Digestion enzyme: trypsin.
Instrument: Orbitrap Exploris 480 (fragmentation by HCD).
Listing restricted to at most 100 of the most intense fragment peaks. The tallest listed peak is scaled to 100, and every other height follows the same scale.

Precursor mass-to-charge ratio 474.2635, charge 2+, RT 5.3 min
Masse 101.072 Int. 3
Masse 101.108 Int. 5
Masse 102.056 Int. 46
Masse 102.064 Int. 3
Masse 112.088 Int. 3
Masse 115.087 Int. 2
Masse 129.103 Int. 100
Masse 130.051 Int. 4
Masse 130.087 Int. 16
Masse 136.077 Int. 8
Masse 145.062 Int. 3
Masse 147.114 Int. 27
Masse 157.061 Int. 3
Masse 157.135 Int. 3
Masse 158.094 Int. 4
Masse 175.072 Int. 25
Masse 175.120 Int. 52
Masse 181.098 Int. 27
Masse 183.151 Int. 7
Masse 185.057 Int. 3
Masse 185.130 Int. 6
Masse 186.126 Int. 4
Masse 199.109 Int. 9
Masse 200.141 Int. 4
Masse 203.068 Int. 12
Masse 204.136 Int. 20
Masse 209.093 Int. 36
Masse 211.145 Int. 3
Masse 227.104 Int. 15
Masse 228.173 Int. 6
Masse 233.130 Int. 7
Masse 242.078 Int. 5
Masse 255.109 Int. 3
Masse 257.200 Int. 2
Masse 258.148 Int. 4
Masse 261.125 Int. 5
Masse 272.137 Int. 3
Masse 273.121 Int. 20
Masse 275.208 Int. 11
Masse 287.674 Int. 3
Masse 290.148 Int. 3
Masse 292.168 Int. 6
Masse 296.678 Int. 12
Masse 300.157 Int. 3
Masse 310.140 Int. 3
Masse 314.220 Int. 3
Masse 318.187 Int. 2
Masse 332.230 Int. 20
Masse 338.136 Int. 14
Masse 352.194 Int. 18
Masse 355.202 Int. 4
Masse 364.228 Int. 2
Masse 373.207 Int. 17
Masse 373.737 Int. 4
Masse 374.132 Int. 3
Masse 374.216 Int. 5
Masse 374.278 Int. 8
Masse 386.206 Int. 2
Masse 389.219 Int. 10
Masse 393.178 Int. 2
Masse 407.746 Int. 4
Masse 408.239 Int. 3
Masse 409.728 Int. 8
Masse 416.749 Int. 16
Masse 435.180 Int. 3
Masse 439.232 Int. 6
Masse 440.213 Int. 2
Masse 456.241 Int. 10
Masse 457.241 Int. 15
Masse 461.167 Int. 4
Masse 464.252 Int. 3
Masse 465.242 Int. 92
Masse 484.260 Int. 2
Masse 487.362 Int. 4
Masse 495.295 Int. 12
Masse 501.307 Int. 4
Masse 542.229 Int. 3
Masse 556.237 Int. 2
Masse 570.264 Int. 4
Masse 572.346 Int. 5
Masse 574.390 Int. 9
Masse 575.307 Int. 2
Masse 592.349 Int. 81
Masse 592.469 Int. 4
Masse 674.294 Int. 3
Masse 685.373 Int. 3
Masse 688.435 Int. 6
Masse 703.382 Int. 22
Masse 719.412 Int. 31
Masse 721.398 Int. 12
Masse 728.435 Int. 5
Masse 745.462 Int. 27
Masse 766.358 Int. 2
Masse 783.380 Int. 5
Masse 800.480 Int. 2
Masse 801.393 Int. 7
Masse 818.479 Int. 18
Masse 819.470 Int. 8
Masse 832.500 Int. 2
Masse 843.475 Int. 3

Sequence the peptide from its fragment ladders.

Precursor m/z = 474.2635, charge = 2+, neutral mass = 946.512 Da.

From a start of water plus a proton (19.018), the y ions read from the C-terminal end:
y1 147.114: +128.096 = K
y2 275.208: +128.094 = K
y3 374.278: +99.070 = V
y4 487.362: +113.084 = L/I
y5 574.390: +87.028 = S
y6 688.435: +114.045 = N
y7 745.462: +57.027 = G
y8 832.500: +87.038 = S
MH+ minus the last y ion: 115.02 = D

b series (read from the N-terminus; start 1.007, a proton):
b2 203.068: +202.061 = a gap (could be A + M, or C + V, or D + S, in either order)
b4 374.132: +171.064 = a gap (could be G + N, in either order)
b5 461.167: +87.035 = S

With a calculated mass of 946.508 Da, DSGNSIVKK is the matched peptide. The mass differences alone cannot distinguish L from I.

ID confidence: 0.99
Labelled peaks: 147.114 is y(1), 275.208 is y(2), 374.278 is y(3), 487.362 is y(4), 574.390 is y(5), 688.435 is y(6), 745.462 is y(7), 832.500 is y(8), 416.749 is y(8)^2, 203.068 is b(2), 374.132 is b(4), 461.167 is b(5), 129.103 is y(1)-H2O, 130.087 is y(1)-NH3, 257.200 is y(2)-H2O, 728.435 is y(7)-NH3, 364.228 is y(7)-H2O^2, 407.746 is y(8)-H2O^2, 408.239 is y(8)-NH3^2, 185.057 is b(2)-H2O, 242.078 is b(3)-H2O, 556.237 is b(6)-H2O, 175.072 is a(2), 101.108 is K immonium